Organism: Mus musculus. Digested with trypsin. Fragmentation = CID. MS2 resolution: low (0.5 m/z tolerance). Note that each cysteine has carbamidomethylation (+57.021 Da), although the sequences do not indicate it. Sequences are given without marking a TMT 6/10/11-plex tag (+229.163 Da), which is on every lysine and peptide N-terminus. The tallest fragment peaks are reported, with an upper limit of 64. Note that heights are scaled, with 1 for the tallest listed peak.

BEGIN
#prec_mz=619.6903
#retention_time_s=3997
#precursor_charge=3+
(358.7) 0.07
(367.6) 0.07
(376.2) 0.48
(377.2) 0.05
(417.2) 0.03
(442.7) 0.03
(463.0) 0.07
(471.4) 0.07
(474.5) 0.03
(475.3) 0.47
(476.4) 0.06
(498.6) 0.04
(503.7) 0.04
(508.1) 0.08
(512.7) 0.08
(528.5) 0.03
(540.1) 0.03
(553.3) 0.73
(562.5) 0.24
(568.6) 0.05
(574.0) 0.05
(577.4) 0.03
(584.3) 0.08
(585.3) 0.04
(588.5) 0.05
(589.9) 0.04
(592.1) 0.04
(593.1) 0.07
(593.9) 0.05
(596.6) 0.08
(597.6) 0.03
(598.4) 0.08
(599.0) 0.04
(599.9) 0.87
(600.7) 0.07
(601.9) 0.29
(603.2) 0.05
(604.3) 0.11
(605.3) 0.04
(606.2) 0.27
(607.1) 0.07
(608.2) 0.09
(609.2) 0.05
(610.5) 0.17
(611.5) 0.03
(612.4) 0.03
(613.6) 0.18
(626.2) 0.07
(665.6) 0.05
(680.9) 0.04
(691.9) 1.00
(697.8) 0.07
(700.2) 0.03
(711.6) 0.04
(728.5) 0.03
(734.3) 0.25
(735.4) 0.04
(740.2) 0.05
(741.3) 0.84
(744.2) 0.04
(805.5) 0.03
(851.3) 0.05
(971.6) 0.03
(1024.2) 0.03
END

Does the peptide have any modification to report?
No, there is none to report.

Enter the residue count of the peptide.
Peptide length = 13 residues.

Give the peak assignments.
y1 at 376.2, y2 at 475.3, y3 at 606.2, y4 at 734.3, b9++ at 562.5, b11++ at 691.9, b12++ at 741.3, b4-H2O at 598.4, b9-H2O++ at 553.3, prec-H2O+++ at 613.6, y1 iso1 at 377.2, y2 iso1 at 476.4, y3 iso1 at 607.1, y4 iso1 at 735.4

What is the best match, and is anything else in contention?
ATTLGSYTVQMVK
Confidence: 99%